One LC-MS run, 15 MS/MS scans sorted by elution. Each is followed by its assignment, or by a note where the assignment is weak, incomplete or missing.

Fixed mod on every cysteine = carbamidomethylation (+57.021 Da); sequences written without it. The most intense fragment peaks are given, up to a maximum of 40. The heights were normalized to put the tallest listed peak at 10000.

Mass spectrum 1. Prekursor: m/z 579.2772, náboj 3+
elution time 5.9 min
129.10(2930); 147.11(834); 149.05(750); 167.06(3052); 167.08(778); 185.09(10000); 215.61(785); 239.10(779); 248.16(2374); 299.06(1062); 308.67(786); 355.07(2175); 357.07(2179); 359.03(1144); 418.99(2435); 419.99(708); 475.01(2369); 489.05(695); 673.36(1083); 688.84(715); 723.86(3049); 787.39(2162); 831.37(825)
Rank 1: no reliable match

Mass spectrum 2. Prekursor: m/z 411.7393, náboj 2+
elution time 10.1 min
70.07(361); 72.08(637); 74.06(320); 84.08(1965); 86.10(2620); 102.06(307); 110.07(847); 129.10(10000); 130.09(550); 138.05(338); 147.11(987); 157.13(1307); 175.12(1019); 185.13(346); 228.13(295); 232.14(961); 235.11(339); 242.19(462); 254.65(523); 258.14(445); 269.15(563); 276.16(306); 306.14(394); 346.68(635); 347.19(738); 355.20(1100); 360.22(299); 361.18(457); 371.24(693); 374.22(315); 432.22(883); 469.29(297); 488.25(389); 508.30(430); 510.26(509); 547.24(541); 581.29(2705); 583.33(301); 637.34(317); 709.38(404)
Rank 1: KLAFSEK [moderate] or LKAFSEK [very low]
Annotation for the first candidate: y1 (147.11); y2 (276.16); y4 (510.26); y5 (581.29); b2 (242.19); y1-H2O (129.10); y1-NH3 (130.09); y2-H2O (258.14); int. AFS (306.14); Imm-K-NH3 (84.08); Imm-L/I (86.10); Imm-E (102.06)
Probable co-eluting peptide: VRVNNTDAEGR (3+, m/z 410.88): y1 (175.12); y2 (232.14); y3 (361.18); y4 (432.22); b4 (469.29); y5 (547.24); b5 (583.33)

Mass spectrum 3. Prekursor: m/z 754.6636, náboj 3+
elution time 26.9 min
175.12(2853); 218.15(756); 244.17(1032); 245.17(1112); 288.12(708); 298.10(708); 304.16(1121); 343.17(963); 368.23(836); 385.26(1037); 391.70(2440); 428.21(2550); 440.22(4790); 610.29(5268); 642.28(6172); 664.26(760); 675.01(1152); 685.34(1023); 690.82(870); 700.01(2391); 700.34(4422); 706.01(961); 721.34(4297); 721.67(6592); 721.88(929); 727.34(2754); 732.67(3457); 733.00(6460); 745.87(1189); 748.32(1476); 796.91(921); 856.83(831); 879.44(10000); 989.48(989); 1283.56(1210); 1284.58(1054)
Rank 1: no confident match

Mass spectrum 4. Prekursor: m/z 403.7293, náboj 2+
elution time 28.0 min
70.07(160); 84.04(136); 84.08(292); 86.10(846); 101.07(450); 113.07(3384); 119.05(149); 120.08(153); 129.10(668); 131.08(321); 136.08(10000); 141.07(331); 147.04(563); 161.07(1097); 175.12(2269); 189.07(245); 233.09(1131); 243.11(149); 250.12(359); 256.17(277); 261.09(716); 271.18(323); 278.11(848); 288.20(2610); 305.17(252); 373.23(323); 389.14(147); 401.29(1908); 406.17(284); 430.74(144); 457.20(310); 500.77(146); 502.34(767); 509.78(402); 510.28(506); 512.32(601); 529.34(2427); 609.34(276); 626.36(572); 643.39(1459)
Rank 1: unknown

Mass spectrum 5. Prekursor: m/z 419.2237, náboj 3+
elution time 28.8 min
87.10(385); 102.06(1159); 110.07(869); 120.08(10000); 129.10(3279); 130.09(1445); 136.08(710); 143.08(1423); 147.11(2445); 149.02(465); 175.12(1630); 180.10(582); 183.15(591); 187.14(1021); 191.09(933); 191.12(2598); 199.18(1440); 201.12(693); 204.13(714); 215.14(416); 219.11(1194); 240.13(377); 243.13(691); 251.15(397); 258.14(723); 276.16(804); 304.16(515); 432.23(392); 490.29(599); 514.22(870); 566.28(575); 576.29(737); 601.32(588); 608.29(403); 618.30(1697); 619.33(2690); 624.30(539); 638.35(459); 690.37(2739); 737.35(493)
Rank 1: not identified

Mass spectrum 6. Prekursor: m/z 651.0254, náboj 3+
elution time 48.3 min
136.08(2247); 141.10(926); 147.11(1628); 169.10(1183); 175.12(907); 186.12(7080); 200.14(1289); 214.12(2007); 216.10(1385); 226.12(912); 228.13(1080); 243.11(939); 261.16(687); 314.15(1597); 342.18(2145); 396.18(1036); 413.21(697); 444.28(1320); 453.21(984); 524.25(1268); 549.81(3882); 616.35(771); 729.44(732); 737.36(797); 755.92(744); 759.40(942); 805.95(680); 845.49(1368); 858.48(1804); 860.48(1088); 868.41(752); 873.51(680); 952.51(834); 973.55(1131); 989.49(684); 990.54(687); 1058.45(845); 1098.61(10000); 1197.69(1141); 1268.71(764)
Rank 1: none found

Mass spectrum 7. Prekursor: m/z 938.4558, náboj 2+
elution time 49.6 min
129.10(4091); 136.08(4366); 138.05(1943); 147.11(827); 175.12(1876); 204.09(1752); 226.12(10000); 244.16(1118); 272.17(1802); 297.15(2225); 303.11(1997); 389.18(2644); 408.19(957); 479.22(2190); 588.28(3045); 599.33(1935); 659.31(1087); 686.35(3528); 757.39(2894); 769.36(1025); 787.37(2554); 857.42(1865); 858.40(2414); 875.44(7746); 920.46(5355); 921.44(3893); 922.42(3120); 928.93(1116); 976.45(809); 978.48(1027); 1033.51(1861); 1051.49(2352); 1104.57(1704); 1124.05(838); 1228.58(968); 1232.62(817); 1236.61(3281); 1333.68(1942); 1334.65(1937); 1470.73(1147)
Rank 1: no confident match

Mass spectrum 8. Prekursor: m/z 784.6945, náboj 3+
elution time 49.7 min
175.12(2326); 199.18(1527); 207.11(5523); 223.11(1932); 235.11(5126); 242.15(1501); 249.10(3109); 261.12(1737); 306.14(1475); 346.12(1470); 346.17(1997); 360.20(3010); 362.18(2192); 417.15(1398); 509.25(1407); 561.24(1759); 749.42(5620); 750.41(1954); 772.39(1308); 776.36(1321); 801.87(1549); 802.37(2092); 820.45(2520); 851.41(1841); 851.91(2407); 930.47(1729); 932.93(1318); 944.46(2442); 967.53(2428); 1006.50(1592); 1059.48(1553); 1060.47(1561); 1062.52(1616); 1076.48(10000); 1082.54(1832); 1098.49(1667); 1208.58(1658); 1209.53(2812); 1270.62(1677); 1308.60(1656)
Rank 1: YAACNAVGQM(ox)STDFAPTFEKK [high]
Precursor error: +2.3 ppm | Taxon: Nasonia vitripennis
Annotation: y6 (749.42); y7 (820.45); y8 (967.53); y9 (1082.54); y11 (1270.62); y14^2+ (801.87); y15^2+ (851.41); y19^2+ (1059.48); b2 (235.11); b3 (306.14); a2 (207.11); int. ACN (346.12); int. PTF (346.17); int. AACN (417.15); y14^2+ isotope (802.37); y15^2+ isotope (851.91)

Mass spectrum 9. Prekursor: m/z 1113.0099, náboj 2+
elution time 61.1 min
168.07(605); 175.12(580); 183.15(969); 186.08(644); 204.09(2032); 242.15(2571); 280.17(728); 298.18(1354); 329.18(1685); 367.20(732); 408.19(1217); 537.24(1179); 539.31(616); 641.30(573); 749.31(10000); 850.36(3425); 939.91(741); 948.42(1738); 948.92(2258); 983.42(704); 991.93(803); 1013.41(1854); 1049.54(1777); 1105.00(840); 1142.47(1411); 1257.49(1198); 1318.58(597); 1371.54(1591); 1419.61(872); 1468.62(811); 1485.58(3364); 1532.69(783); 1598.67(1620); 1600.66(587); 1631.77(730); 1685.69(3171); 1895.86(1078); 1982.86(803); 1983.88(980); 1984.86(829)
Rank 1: not identified
Several fragments fit a peptide of similar m/z: LQSPISLNNDEYTPDECTK (2+, m/z 1112.51): b2 (242.15); b3 (329.18); y4 (537.24); y6 (749.31); y7 (850.36); y9 (1142.47); y10 (1257.49); y11 (1371.54); y12 (1485.58); y13 (1598.67); y14 (1685.69); y17 (1982.86)

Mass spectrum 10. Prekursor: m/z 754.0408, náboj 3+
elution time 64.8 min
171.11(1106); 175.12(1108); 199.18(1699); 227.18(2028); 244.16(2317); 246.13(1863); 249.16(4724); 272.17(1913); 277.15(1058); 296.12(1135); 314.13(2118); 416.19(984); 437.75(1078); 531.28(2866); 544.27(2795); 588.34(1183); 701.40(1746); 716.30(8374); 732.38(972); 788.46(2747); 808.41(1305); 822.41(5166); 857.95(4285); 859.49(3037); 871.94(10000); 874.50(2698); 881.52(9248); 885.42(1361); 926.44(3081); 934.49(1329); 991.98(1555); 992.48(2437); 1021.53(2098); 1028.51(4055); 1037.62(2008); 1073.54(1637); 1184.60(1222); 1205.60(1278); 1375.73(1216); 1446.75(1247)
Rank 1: unidentified

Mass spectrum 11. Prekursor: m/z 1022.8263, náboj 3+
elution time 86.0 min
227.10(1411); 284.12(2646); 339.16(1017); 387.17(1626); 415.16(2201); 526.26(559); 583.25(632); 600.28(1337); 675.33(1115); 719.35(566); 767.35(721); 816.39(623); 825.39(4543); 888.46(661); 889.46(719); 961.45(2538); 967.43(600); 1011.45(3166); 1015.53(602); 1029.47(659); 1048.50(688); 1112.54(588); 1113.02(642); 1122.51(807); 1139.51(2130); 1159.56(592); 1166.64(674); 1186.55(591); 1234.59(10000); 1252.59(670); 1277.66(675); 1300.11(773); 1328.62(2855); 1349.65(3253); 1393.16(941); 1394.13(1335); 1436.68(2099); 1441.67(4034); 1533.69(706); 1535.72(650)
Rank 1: no peptide assigned

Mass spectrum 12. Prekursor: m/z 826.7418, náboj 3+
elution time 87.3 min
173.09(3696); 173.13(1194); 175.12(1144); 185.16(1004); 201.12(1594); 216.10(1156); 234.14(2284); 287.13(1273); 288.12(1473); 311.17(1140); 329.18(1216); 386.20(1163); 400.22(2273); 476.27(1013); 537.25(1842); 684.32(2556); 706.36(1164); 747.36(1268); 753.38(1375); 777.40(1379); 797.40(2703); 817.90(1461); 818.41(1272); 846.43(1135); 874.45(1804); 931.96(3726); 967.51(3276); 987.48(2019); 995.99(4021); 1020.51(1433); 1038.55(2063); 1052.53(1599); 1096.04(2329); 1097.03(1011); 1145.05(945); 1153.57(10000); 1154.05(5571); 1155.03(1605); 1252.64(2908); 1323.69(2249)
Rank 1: TADSLQDLESRLEGWATEIESK [very high]
Precursor error: +4.6 ppm
Annotation: y2 (234.14); y4 (476.27); y6 (706.36); y7 (777.40); y9 (1020.51); y13^2+ (753.38); y14^2+ (817.90); y15^2+ (874.45); y16^2+ (931.96); y17^2+ (995.99); y18^2+ (1052.53); y19^2+ (1096.04); y20^2+ (1153.57); b2 (173.09); b3 (288.12); y17-NH3^2+ (987.48); y20-NH3^2+ (1145.05)
Probable co-eluting peptide: ISQAVDAGIIFSTDSK (2+, m/z 826.43): b2 (201.12); b3 (329.18); b4 (400.22); y5 (537.25); y6 (684.32); y7 (797.40); y9 (967.51); y10 (1038.55); y12 (1252.64)

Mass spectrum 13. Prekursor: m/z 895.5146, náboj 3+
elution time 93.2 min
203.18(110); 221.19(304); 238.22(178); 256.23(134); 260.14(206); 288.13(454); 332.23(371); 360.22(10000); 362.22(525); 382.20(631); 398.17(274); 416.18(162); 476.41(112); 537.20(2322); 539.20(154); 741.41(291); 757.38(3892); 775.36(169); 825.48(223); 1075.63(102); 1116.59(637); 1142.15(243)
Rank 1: no confident match

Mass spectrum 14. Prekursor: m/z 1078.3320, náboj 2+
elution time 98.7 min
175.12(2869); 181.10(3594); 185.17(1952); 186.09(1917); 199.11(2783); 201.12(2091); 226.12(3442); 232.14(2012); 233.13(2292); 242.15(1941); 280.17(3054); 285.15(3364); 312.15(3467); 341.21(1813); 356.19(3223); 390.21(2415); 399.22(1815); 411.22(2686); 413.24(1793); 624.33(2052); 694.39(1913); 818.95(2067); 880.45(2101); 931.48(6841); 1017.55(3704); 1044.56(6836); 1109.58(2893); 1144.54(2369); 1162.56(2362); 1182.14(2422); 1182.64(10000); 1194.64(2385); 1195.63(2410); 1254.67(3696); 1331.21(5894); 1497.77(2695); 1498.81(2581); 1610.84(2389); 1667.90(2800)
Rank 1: no reliable match

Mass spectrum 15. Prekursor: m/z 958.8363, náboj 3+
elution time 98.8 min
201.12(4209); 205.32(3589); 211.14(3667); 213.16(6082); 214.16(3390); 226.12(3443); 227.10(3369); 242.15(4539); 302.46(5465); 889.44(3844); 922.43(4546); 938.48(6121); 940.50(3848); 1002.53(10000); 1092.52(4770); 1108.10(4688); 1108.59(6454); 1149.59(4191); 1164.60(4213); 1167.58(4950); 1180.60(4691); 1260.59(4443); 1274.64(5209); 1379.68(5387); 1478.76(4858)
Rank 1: unassigned

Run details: Sample species: Nasonia vitripennis. For digestion, trypsin was used. Measurements were performed with Q Exactive HF as the instrument.